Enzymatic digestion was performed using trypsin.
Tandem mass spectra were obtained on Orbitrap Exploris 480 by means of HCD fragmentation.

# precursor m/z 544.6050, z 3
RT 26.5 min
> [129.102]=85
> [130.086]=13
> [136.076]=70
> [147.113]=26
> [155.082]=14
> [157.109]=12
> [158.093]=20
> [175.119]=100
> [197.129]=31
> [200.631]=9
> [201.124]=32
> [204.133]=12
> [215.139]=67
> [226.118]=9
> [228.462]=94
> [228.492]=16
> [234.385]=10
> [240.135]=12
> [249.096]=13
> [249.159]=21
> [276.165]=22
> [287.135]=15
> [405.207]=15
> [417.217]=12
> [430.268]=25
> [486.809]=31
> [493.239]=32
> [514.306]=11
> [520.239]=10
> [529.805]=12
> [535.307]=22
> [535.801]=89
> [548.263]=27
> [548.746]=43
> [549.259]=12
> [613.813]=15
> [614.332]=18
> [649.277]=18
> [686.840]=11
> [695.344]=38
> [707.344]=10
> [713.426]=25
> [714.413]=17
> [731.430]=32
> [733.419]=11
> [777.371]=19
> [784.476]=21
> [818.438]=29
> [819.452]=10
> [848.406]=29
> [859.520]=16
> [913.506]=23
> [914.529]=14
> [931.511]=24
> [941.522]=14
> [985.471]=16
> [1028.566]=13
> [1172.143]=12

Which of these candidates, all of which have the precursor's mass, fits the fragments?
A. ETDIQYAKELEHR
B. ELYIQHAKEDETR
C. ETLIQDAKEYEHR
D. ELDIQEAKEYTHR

B, namely ELYIQHAKEDETR.

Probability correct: 0.99
What each peak is: Y immonium at 136.076, y1-H2O+ at 157.109, y1-NH3+ at 158.093, y1+ at 175.119, a2+ at 215.139, y2+ at 276.165, y3+ at 405.207, y8++ at 493.239, y4+ at 520.239, y9-H2O++ at 548.263, y9-NH3++ at 548.746, y10++ at 613.813, y5+ at 649.277, y11-NH3++ at 686.840, y11++ at 695.344, y6+ at 777.371, y7+ at 848.406, y8+ at 985.471